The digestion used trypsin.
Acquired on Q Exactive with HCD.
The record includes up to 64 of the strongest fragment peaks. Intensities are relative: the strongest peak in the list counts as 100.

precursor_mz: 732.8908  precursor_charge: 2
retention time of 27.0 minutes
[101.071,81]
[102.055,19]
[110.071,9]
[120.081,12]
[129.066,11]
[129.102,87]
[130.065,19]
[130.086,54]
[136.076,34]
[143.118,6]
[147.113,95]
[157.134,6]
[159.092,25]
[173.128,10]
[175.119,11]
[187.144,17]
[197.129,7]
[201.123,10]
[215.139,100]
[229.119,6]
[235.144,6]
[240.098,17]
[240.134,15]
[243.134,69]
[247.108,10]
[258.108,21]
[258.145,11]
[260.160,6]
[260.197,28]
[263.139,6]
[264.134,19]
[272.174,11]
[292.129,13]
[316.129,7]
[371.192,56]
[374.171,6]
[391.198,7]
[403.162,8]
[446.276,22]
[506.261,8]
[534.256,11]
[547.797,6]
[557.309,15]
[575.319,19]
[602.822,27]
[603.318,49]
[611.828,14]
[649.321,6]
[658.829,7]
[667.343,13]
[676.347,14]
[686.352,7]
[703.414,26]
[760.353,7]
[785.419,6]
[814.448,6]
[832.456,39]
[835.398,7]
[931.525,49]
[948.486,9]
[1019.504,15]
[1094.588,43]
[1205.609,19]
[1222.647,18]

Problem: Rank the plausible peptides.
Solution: LQ(+0.98)QYVEKEWIK
ID confidence: confident, 99%
Alternatives: none in contention

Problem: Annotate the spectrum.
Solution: y(1) (147.113), y(2) (260.197), y(3) (446.276), y(4) (575.319), y(5) (703.414), y(6) (832.456), y(7) (931.525), y(8) (1094.588), y(8)²⁺ (547.797), y(9) (1222.647), y(9)²⁺ (611.828), y(10)²⁺ (676.347), b(2) (243.134), b(3) (371.192), b(4) (534.256), b(8) (1019.504), y(1)-H2O (129.102), y(1)-NH3 (130.086), y(4)-H2O (557.309), y(6)-H2O (814.448), y(9)-H2O²⁺ (602.822), y(9)-NH3²⁺ (603.318), y(10)-H2O²⁺ (667.343), a(2) (215.139), a(4) (506.261), internal VE-CO (201.123), internal VE (229.119), internal YV-CO (235.144), internal EK-H2O (240.134), internal Q(+0.98)Q (258.108), internal EK (258.145), internal YV (263.139), internal QY-CO (264.134), internal QY (292.129), internal EW (316.129), internal QYV (391.198), Q immonium (101.071), E immonium (102.055), Y immonium (136.076), W immonium (159.092)

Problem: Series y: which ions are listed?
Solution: y1, y2, y3, y4, y5, y6, y7, y8, y9 and y10.

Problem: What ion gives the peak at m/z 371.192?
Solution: m/z 371.192 is identified as b(3), representing the first 3 residues (LQQ), charge 1+.